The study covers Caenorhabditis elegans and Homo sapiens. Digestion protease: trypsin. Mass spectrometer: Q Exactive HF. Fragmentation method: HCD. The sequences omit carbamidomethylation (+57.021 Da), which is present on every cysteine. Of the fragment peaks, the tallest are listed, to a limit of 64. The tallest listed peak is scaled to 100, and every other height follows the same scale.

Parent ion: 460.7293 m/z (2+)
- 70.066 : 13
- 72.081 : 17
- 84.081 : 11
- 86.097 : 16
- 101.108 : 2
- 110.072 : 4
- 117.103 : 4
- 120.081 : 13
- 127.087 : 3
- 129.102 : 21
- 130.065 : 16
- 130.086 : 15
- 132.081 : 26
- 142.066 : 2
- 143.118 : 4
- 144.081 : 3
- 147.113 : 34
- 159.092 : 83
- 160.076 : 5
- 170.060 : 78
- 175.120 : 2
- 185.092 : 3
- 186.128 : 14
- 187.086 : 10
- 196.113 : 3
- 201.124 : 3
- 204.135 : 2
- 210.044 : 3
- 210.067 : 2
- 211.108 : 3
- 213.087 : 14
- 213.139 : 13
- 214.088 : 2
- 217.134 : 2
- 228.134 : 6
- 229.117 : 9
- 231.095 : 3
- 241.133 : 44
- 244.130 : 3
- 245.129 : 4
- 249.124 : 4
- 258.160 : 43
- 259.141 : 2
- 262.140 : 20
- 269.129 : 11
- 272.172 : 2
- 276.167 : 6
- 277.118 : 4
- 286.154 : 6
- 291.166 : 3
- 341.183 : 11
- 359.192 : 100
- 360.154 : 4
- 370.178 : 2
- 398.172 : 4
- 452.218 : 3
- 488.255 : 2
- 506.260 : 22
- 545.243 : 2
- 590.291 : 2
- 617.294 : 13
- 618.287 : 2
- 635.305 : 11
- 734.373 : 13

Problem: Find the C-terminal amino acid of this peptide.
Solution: Residue: lysine (K).

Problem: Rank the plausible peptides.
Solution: WVEFPDK
Estimated probability: 0.99
Other candidates: nothing close

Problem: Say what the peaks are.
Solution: 70.066 [immonium P] | 72.081 [immonium V] | 84.081 [immonium K-17] | 101.108 [immonium K] | 120.081 [immonium F] | 129.102 [y1-18] | 130.086 [y1-17] | 147.113 [y1] | 159.092 [immonium W] | 185.092 [internal PD-28] | 201.124 [internal VE-28] | 211.108 [internal VE-18] | 213.087 [internal PD] | 217.134 [internal FP-28] | 229.117 [internal VE] | 244.130 [y2-18] | 245.129 [internal FP] | 249.124 [internal EF-28] | 258.160 [a2] | 262.140 [y2] | 277.118 [internal EF] | 286.154 [b2] | 341.183 [y3-18] | 359.192 [y3] | 360.154 [internal FPD] | 452.218 [prec-17^2] | 488.255 [y4-18] | 506.260 [y4] | 617.294 [y5-18] | 635.305 [y5] | 734.373 [y6]

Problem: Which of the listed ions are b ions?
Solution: b2.

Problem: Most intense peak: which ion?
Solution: Peak at m/z 359.192, assigned y3: the last 3 residues (PDK), charge 1+.